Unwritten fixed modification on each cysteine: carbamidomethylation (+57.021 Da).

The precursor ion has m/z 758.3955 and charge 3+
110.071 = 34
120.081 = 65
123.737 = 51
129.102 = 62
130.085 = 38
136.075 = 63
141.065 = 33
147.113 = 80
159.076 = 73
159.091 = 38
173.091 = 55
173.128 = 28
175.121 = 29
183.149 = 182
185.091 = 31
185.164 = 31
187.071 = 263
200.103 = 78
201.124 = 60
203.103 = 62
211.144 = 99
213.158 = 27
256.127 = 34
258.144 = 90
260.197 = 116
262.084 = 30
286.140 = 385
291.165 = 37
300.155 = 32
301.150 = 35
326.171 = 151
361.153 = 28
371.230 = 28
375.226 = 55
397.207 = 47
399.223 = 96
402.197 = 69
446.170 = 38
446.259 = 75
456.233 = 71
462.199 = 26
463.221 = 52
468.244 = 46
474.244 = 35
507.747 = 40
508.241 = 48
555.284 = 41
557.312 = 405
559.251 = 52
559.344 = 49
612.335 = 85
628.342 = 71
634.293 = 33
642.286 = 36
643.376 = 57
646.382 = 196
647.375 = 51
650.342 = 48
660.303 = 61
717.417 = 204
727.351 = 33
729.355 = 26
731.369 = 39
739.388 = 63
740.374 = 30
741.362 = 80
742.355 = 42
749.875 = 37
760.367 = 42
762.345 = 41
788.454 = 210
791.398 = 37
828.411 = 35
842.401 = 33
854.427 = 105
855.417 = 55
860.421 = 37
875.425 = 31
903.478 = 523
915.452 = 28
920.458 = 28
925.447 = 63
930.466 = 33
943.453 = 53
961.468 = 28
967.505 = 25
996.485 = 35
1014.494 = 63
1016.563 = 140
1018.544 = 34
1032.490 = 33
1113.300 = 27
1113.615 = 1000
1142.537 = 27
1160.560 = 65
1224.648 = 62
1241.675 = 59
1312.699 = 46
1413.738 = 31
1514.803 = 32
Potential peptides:
#1 GEVLCTVTTAQPLDAASLADLK (confident, 99%)
Precursor error: +1.1 ppm
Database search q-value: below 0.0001
Neutral mass: 2272.165 Da
Fragment assignments: 129.102 (y1-H2O), 130.085 (y1-NH3), 147.113 (y1), 159.076 (a2), 173.091 (int TA), 173.128 (int TV-CO), 183.149 (int PL-CO), 185.091 (int TT-H2O), 185.164 (int VL-CO), 187.071 (b2), 200.103 (int AQ), 201.124 (int TV), 203.103 (int TT), 211.144 (int PL), 213.158 (int VL), 258.144 (a3), 260.197 (y2), 262.084 (int CT), 286.140 (b3), 300.155 (int LDA), 301.150 (int TAQ), 326.171 (int PLD), 361.153 (int CTV), 371.230 (a4), 375.226 (y3), 397.207 (int PLDA), 399.223 (b4), 402.197 (int TTAQ), 446.259 (y4), 462.199 (int CTVT), 468.244 (int PLDAA), 557.312 (y11^2+), 559.251 (b5), 559.344 (y5), 612.335 (y12-H2O^2+), 642.286 (b6-H2O), 646.382 (y6), 660.303 (b6), 717.417 (y7), 739.388 (y21^3+), 741.362 (b7-H2O), 788.454 (y8), 842.401 (b8-H2O), 860.421 (b8), 903.478 (y9), 943.453 (b9-H2O), 961.468 (b9), 1014.494 (b10-H2O), 1016.563 (y10), 1032.490 (b10), 1113.615 (y11), 1142.537 (b11-H2O), 1160.560 (b11), 1224.648 (y12-NH3), 1241.675 (y12), 1312.699 (y13), 1514.803 (y15)

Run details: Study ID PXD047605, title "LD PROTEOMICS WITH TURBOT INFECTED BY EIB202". Derived from Scophthalmus maximus. Peptides were produced with trypsin as the protease. The fragmentation method was HCD, and the measurements were made on Q Exactive HF.